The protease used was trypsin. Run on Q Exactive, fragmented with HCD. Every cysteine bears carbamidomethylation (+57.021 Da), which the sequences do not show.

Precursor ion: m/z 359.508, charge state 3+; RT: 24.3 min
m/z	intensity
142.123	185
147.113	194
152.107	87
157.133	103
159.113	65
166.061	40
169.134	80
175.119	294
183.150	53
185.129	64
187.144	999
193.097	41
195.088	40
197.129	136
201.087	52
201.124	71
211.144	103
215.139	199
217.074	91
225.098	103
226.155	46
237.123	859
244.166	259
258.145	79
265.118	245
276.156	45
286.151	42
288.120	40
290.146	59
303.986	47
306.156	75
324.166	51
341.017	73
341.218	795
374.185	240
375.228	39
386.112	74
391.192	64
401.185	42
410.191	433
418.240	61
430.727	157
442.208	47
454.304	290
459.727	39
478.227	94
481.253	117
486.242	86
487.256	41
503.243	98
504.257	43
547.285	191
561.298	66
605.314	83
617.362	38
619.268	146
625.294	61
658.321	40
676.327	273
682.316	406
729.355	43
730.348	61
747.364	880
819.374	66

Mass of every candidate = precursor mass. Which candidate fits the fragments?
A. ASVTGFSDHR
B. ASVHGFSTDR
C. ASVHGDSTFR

ASVHGFSTDR, option B.

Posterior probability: 0.99
Ions assigned:
- y1+, 175.119
- b3+, 258.145
- y2+, 290.146
- y3+, 391.192
- y7-H2O++, 401.185
- y7++, 410.191
- y8++, 459.727
- y4+, 478.227
- y9++, 503.243
- y5+, 625.294
- y6+, 682.316
- y7+, 819.374